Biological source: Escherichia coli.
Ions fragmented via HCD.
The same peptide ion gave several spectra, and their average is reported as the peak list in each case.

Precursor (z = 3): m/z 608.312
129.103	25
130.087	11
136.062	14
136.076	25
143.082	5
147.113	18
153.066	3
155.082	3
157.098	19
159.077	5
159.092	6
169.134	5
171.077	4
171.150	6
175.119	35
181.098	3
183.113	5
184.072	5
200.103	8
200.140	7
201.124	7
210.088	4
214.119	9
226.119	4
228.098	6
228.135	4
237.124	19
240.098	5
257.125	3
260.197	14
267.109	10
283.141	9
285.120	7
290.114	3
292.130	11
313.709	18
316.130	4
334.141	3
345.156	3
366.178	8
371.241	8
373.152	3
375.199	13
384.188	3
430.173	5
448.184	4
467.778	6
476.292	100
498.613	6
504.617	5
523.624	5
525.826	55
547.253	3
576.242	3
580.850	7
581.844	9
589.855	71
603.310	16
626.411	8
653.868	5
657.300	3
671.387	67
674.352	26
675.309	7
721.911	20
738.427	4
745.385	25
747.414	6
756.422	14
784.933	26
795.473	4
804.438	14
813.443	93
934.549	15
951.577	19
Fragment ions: 129.103: a2, 136.076: imm Y, 157.098: b2, 175.119: y1, 200.140: QV-CO internal, 214.119: b3, 228.135: QV internal, 283.141: b4-H3PO4, 292.130: YQ internal, 313.709: y5 2+, 371.241: y3, 384.188: b5-H3PO4, 467.778: y8-NH3 2+, 476.292: y8 2+, 525.826: y9 2+, 547.253: b6-H3PO4, 580.850: y10-H2O 2+, 589.855: y10 2+, 626.411: y5, 671.387: y11 2+, 675.309: b7-H3PO4, 721.911: y12 2+, 738.427: y6-NH3, 756.422: y13-H3PO4 2+, 784.933: y14-H3PO4 2+, 813.443: y15-H3PO4 2+, 934.549: y8-NH3, 951.577: y8
Candidates:
#1 VGGS[Phospho]TYQVPVEVRPVR, 95%
Molecular formula: C77H128N23O26P
Calculated monoisotopic mass: 1821.9138 Da
Intensity explained: 66%
Cleavages seen: 10 of 15